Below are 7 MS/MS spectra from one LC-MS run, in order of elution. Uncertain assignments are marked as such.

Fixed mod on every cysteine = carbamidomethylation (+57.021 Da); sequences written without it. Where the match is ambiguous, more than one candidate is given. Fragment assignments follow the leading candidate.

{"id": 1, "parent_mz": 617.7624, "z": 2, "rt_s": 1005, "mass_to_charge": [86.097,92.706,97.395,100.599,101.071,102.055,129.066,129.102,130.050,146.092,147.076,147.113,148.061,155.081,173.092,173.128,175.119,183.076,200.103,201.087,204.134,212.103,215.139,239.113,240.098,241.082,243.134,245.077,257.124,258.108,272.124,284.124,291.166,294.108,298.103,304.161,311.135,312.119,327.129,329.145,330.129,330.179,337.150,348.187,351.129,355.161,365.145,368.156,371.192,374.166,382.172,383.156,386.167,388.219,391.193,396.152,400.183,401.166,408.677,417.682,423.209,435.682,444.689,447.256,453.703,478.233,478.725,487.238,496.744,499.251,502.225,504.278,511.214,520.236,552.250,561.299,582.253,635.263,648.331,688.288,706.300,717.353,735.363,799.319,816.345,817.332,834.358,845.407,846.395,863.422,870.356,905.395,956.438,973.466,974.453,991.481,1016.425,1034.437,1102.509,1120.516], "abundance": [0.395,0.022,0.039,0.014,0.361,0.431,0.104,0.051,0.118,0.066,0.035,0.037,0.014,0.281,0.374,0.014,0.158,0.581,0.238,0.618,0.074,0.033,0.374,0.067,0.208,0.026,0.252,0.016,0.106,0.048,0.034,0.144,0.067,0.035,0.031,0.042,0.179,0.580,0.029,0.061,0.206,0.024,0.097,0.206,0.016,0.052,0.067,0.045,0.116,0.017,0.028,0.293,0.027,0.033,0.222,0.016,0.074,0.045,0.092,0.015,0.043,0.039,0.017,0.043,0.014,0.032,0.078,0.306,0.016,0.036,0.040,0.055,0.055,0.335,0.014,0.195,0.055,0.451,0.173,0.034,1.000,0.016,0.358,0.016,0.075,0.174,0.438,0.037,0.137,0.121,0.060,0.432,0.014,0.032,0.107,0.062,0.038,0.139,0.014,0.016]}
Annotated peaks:
m/z 175.119: y1 +R
m/z 304.161: y2 +E
m/z 834.358: y7
m/z 417.682: y7^2+
m/z 1034.437: y9 +AE
m/z 201.087: b2 +AE
m/z 272.124: b3 +A
m/z 401.166: b4 +E
m/z 816.345: y7-H2O
m/z 408.677: y7-H2O^2+
m/z 1016.425: y9-H2O
m/z 183.076: b2-H2O
m/z 383.156: b4-H2O
m/z 173.092: a2
m/z 312.119: int EAE-H2O
m/z 330.129: int EAE
m/z 102.055: Imm-E
Sequences that fit:
1. AEAEEASENER: probable, 85%
2. other: unlikely, 15%
Cleavages seen: 5 of 10
Likely also present: IEQQSSGGVGSGK (2+, m/z 617.31): y1 147.113, y2 204.134, b2 243.134, y3 291.166, y4 348.187, b3 371.192, y5 447.256, b4 499.251, y6 504.278, y7 561.299, y8 648.331, y9 735.363, y10 863.422, y11 991.481, y12 1120.516

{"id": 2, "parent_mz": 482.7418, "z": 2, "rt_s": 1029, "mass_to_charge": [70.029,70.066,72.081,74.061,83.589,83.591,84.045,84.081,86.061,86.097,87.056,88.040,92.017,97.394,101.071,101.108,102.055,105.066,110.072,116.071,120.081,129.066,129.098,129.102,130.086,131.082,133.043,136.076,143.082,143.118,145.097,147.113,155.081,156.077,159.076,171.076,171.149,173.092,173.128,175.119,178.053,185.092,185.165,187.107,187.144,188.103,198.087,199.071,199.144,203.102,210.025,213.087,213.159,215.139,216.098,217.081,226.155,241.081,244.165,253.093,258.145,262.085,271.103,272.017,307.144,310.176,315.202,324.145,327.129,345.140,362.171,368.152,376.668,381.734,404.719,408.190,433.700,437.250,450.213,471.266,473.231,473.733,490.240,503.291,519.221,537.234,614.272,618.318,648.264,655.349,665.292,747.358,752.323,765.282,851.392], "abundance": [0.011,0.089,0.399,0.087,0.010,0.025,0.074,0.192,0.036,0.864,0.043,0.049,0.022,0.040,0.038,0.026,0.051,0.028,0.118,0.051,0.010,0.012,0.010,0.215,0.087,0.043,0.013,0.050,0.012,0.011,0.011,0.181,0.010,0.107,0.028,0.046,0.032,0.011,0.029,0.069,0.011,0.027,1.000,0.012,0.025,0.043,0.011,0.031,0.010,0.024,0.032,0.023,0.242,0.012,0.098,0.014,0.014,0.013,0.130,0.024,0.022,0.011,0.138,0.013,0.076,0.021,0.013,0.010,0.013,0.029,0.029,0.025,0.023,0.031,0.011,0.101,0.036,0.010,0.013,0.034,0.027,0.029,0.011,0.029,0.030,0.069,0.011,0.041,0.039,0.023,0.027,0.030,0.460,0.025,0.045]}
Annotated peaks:
m/z 147.113: y1 +K
m/z 408.190: y3 +CT
m/z 665.292: y5 +EQ
m/z 752.323: y6 +S
m/z 376.668: y6^2+
m/z 851.392: y7 +V
m/z 213.159: b2 +LV
m/z 129.102: y1-H2O
m/z 130.086: y1-NH3
m/z 519.221: y4-NH3
m/z 648.264: y5-NH3
m/z 324.145: y5-H2O^2+
m/z 368.152: y6-NH3^2+
m/z 185.165: a2
m/z 473.733: parent-H2O^2+
m/z 187.107: int VS
m/z 199.071: int SE-H2O
m/z 217.081: int SE
m/z 262.085: int CT
m/z 327.129: int SEQ-H2O
m/z 345.140: int SEQ
m/z 72.081: Imm-V
m/z 74.061: Imm-T
m/z 84.045: Imm-E-H2O
m/z 84.081: Imm-K-NH3
m/z 86.097: Imm-L/I
m/z 101.071: Imm-Q
m/z 101.108: Imm-K
m/z 102.055: Imm-E
m/z 133.043: Imm-C(cam)
Sequences that fit:
1. LVSEQCTK: likely, 65%
2. other: unlikely, 35%

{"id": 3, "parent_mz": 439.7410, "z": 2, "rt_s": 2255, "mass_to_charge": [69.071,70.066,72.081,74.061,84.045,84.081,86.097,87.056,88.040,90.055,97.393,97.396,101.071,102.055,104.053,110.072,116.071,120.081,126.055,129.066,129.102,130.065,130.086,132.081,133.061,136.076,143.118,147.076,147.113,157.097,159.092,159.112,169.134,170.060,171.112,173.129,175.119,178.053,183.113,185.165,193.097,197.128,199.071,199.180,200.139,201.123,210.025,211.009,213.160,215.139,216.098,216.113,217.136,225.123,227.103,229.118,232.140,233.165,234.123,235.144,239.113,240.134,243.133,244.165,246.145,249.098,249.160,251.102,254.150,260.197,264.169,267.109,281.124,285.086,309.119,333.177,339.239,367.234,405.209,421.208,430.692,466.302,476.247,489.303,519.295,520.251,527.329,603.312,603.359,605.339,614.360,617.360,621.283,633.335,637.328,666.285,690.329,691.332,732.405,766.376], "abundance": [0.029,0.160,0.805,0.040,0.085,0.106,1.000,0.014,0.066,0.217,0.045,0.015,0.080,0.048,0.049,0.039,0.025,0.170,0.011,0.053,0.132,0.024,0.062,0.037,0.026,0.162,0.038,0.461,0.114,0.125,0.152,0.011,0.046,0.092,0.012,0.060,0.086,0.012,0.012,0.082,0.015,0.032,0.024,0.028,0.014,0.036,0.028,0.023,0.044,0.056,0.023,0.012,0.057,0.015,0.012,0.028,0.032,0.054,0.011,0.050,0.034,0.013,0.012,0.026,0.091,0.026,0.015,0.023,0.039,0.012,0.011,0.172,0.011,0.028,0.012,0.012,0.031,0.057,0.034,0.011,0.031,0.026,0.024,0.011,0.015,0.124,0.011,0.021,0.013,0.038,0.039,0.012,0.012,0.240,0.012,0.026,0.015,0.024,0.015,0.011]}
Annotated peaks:
m/z 175.119: y1 +R
m/z 637.328: y5
m/z 129.066: b2 +AG
m/z 405.209: b4 +IY
m/z 476.247: b5 +A
m/z 732.405: y6-H2O
m/z 101.071: a2
m/z 86.097: Imm-L/I
m/z 88.040: Imm-D
m/z 136.076: Imm-Y
Sequences that fit:
1. AGIYALDR: unlikely, 35%
2. other: likely, 65%

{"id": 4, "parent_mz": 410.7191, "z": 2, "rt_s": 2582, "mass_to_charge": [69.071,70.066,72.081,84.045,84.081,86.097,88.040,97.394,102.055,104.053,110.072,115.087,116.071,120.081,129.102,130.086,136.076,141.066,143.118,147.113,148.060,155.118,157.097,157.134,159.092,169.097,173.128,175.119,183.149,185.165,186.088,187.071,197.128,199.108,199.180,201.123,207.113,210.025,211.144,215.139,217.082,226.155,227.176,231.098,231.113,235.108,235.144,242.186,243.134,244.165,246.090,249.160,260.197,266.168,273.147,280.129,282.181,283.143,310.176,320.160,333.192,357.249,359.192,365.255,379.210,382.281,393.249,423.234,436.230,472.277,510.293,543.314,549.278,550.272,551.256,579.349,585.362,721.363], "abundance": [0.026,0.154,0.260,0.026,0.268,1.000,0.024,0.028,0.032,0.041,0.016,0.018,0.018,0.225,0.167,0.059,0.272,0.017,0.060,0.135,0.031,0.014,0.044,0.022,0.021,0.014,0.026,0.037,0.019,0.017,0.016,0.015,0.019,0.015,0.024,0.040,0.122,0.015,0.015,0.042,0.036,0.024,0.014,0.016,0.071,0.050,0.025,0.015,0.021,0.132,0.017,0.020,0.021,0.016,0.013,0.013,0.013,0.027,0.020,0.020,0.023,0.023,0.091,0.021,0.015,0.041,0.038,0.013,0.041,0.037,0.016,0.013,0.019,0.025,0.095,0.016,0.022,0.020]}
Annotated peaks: -
Sequences that fit: none found

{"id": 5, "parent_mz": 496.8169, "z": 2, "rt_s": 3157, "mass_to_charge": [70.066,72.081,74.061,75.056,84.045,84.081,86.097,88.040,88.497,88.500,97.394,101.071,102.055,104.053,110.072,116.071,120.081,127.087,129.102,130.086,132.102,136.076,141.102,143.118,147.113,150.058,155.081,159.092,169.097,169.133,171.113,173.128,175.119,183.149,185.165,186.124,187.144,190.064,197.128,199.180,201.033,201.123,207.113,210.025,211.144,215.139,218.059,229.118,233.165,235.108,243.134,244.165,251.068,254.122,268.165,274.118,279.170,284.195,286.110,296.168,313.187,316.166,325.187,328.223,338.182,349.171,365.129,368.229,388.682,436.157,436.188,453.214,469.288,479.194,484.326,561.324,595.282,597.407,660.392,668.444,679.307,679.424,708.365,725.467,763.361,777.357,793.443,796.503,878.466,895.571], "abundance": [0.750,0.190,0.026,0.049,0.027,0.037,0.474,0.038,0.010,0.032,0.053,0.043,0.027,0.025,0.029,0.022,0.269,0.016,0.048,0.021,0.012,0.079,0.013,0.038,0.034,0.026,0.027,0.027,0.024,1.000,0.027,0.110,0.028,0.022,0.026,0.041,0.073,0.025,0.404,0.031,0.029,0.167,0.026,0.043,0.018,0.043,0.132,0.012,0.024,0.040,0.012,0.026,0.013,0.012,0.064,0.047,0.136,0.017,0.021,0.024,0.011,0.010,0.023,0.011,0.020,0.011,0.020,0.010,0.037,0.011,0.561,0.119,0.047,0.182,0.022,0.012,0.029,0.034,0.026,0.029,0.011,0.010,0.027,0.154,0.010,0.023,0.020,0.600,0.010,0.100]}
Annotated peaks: -
Sequences that fit: no peptide assigned

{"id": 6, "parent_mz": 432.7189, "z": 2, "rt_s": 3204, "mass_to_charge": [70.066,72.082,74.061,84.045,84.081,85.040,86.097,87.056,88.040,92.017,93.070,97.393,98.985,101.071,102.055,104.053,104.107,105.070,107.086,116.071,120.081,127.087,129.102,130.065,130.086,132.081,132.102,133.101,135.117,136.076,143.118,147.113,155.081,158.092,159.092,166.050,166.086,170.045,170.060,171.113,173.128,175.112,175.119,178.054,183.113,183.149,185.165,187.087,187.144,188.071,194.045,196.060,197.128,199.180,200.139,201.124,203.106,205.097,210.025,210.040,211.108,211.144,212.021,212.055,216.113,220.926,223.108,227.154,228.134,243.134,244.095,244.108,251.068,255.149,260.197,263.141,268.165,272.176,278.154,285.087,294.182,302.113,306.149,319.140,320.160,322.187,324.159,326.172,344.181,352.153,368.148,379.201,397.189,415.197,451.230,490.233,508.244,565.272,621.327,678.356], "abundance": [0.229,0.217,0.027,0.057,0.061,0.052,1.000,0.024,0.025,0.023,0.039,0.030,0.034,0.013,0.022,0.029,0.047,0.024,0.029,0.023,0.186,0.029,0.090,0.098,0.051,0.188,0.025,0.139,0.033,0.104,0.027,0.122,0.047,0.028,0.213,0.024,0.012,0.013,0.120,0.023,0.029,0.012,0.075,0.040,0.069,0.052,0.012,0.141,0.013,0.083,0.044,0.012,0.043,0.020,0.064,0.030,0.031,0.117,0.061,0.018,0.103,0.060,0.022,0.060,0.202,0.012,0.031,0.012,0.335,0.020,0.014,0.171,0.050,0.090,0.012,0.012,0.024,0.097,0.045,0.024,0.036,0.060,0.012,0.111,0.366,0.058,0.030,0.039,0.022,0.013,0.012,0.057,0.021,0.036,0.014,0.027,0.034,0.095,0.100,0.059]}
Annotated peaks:
m/z 147.113: y1 +K
m/z 278.154: y2 +M
m/z 379.201: y3 +T
m/z 678.356: y6 +EVA
m/z 415.197: b3 +WEV
m/z 129.102: y1-H2O
m/z 130.086: y1-NH3
m/z 397.189: b3-H2O
m/z 72.082: Imm-V
m/z 74.061: Imm-T
m/z 84.045: Imm-E-H2O
m/z 84.081: Imm-K-NH3
m/z 102.055: Imm-E
m/z 104.053: Imm-M
m/z 159.092: Imm-W
Sequences that fit:
1. WEVATMK: likely, 80%
2. other: unlikely, 20%

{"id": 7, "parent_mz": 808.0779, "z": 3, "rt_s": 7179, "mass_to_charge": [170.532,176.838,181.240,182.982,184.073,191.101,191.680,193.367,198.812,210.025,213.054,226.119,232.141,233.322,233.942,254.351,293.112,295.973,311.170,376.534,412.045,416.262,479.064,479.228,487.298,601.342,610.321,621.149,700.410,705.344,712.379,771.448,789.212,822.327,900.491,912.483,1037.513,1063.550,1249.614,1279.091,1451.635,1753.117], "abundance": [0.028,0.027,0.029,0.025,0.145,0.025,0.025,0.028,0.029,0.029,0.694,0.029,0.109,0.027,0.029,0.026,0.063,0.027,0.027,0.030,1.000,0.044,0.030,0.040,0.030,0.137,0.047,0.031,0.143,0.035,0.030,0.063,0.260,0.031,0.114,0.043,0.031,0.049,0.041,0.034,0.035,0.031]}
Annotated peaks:
m/z 232.141: y2 +GR
m/z 416.262: y4 +AL
m/z 487.298: y5 +A
m/z 601.342: y6 +N
m/z 700.410: y7 +V
m/z 771.448: y8 +A
m/z 900.491: y9 +E
m/z 1063.550: y10 +Y
m/z 1249.614: y12 +AD
m/z 311.170: b4-H2O
Sequences that fit:
1. AIGSVDSKGVTSAADYEAVNAALGR: probable, 90%
Cleavages seen: 9 of 24

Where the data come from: Cleavage enzyme: trypsin. The mass spectrometer used was Q Exactive, with HCD as the fragmentation method.